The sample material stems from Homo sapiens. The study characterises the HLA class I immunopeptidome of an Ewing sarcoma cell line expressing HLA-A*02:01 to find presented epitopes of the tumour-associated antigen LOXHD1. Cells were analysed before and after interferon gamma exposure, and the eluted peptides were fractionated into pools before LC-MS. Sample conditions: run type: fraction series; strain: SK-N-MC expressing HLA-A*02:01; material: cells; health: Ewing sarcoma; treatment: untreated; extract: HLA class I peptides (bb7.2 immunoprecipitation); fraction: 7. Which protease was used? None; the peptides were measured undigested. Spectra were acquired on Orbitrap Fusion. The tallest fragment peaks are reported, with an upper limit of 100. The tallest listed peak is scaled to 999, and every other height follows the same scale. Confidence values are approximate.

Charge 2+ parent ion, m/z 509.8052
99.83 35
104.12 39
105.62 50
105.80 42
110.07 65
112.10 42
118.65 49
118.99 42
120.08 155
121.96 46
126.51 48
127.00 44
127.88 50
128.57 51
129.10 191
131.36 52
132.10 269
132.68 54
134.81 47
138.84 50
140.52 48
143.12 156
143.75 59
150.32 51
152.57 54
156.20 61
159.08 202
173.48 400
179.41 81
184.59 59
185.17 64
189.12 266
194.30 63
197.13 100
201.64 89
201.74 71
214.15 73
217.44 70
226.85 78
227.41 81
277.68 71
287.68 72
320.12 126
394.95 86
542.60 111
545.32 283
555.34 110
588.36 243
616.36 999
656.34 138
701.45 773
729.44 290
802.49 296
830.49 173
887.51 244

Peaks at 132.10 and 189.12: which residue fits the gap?
The interval measures 57.02 and matches glycine (G), residue mass 57.02.

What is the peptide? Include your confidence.
RIFQAITGL
Match confidence: 0.99
Next best: n/a

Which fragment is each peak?
120.08 imm(F), 132.10 y1, 189.12 y2, 545.32 b4, 588.36 a5, 616.36 b5, 701.45 a6, 729.44 b6, 802.49 a7, 830.49 b7, 887.51 b8

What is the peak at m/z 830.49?
It is b7 at m/z 830.49: the first 7 residues (RIFQAIT), charge 1+.